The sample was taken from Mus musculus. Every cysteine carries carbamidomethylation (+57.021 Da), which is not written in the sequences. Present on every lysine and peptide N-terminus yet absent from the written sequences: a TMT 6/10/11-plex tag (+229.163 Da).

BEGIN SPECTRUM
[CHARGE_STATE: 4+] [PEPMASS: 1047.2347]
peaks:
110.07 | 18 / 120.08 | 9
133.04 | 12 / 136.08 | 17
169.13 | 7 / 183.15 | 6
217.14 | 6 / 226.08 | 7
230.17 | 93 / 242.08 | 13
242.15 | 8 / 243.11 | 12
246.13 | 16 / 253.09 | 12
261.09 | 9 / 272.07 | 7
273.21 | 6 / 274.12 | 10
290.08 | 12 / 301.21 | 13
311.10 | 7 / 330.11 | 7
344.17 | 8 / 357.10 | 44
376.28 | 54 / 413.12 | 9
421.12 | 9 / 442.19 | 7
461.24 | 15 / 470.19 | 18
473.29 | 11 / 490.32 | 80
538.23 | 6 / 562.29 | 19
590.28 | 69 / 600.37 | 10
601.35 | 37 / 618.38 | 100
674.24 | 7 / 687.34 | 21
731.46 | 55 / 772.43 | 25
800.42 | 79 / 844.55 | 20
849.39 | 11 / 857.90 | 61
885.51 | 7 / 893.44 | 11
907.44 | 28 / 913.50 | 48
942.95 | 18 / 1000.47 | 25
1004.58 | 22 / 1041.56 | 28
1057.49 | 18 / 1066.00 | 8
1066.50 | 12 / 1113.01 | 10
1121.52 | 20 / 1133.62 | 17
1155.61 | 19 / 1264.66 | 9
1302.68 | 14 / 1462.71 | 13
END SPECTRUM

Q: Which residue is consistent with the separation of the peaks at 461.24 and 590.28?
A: The interval measures 129.04 and matches glutamate (E), residue mass 129.04.

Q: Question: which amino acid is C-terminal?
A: Lysine, K.

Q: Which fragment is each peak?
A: {"376.28": "y1", "490.32": "y2", "618.38": "y3", "731.46": "y4", "844.55": "y5", "1004.58": "y6", "1133.62": "y7", "1264.66": "y8", "301.21": "b1", "461.24": "b2", "590.28": "b3", "687.34": "b4", "800.42": "b5", "913.50": "b6", "1041.56": "b7", "1155.61": "b8", "1302.68": "b9", "1462.71": "b10", "857.90": "b12++", "907.44": "b13++", "942.95": "b14++", "1000.47": "b15++", "1057.49": "b16++", "1121.52": "b17++", "473.29": "y2-NH3", "600.37": "y3-H2O", "601.35": "y3-NH3", "849.39": "b12-NH3++", "1113.01": "b17-NH3++", "273.21": "a1", "562.29": "a3", "772.43": "a5", "885.51": "a6", "242.15": "int(IQ)", "243.11": "int(QN)", "246.13": "int(CL-CO)", "253.09": "int(HD)", "261.09": "int(ME)", "272.07": "int(CE-H2O)", "274.12": "int(CL)", "290.08": "int(CE)", "413.12": "int(CHD)", "421.12": "int(MEC)", "110.07": "imm H", "120.08": "imm F", "133.04": "imm C(cam)", "230.17": "tag ion"}

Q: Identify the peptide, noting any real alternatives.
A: ACEPIIQNFCHDVADNQIDS[Phospho]GDLMECLIQNK
How sure: 99%

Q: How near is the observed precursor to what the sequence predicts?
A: Calculation gives m/z 1047.2343, hence an error of +0.3 ppm.

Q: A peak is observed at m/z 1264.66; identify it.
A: m/z 1264.66 is due to y8, that is, the last 8 residues (MECLIQNK), charge 1+.